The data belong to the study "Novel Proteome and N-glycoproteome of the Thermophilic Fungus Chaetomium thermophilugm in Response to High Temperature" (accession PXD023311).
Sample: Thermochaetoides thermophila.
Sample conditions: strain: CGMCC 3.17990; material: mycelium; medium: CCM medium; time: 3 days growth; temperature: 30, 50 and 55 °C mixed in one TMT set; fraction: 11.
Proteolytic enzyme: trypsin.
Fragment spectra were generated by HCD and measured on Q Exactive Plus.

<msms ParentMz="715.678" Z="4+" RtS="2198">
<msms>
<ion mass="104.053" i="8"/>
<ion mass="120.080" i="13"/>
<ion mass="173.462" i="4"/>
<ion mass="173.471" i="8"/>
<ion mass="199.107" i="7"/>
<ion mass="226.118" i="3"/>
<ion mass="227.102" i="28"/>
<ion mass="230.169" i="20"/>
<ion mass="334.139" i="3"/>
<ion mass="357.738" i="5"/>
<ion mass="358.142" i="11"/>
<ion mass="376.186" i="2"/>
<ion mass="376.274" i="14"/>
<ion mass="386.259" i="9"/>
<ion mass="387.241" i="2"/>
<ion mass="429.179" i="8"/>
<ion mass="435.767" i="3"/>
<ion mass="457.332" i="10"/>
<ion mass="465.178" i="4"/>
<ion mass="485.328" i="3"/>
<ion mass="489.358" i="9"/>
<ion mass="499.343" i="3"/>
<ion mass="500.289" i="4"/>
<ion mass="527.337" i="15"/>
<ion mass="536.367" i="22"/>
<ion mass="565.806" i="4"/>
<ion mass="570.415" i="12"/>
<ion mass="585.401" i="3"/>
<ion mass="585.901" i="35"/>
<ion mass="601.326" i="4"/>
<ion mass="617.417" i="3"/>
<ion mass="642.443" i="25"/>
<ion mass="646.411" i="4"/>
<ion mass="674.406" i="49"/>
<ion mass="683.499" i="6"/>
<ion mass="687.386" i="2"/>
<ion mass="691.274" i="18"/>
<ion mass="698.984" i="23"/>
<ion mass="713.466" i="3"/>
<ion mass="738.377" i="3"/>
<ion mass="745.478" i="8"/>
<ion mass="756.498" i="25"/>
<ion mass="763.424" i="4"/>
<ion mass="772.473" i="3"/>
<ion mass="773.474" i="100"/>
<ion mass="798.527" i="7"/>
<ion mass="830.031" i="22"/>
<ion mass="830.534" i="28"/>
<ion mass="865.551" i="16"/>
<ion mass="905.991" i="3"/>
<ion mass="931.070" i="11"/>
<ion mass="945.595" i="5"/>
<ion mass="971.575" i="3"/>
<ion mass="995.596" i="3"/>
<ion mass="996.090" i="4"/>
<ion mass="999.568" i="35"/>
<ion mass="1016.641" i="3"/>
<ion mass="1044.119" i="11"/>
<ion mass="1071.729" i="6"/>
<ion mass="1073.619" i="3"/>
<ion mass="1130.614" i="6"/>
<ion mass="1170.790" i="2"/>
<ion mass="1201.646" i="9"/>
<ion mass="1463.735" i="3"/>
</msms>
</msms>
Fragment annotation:
| m/z | ion |
|---|---|
| 376.27 | y1 |
| 489.36 | y2 |
| 617.42 | y3 |
| 357.74 | y4 2+ |
| 1071.73 | y5 |
| 536.37 | y5 2+ |
| 1170.79 | y6 |
| 585.90 | y6 2+ |
| 642.44 | y7 2+ |
| 698.98 | y8 2+ |
| 756.50 | y9 2+ |
| 830.03 | y10 2+ |
| 865.55 | y11 2+ |
| 931.07 | y12 2+ |
| 995.60 | y13 2+ |
| 1044.12 | y14 2+ |
| 527.34 | b3 |
| 674.41 | b4 |
| 773.47 | b5 |
| 999.57 | b7 |
| 1130.61 | b8 |
| 1201.65 | b9 |
| 1463.74 | b11 |
| 1073.62 | b15 2+ |
| 386.26 | a2 |
| 499.34 | a3 |
| 646.41 | a4 |
| 745.48 | a5 |
| 971.58 | a7 |
| 199.11 | PE-CO internal |
| 226.12 | PQ internal |
| 227.10 | PE internal |
| 334.14 | AFD internal |
| 358.14 | PEM internal |
| 376.19 | FDL internal |
| 429.18 | PEMA internal |
| 457.33 | VK[TMT6plex] internal |
| 465.18 | MAFD internal |
| 570.42 | LVK[TMT6plex] internal |
| 683.50 | LLVK[TMT6plex] internal |
| 691.27 | PEMAFD internal |
| 104.05 | imm(M) |
| 120.08 | imm(F) |
| 230.17 | whole tag |
| 830.53 | y10 2+ iso1 |
| 996.09 | y13 2+ iso1 |
Top candidate: [TMT6plex]-PSLFVPEMAFDLLVK[TMT6plex]PQIK[TMT6plex], very high, 99%
Modifications: a TMT 6/10/11-plex tag on the N-terminus, a TMT 6/10/11-plex tag on K15 and a TMT 6/10/11-plex tag on K19
Matched intensity: 91%
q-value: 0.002
Protein match: dynamin GTPase (CTHT_0059440, G0SER5)
Position in protein: 405-423
Organism: Chaetomium thermophilum